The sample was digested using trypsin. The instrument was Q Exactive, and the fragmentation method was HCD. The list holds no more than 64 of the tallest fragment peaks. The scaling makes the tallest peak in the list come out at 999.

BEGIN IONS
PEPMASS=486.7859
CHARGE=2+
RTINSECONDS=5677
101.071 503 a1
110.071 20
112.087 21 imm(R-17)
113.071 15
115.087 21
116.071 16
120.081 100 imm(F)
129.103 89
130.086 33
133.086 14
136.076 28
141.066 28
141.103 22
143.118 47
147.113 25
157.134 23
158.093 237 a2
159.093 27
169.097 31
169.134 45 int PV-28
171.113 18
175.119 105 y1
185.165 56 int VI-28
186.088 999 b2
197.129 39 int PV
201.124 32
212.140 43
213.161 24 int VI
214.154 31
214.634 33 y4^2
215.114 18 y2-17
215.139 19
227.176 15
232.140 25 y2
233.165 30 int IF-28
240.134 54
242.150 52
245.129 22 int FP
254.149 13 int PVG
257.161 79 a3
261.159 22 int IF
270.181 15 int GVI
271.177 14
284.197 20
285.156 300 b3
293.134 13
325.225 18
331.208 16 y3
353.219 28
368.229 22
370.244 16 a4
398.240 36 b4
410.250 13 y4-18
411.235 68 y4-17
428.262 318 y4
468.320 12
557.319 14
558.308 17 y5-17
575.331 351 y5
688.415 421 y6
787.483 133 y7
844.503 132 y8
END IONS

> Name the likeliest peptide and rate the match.
[Carbamidomethyl]-AGVIFPVGR, good

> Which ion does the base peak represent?
m/z 186.088 is due to b2, that is, the first 2 residues (AG), charge 1+.

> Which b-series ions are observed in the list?
b2, b3 and b4.

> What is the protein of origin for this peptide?
Core histone macro-H2A.2 (MACROH2A2, Q9P0M6), residues 19 to 27 (not unique: other genes encoding it, 1).

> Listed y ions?
y1, y2, y3, y4, y5, y6, y7 and y8.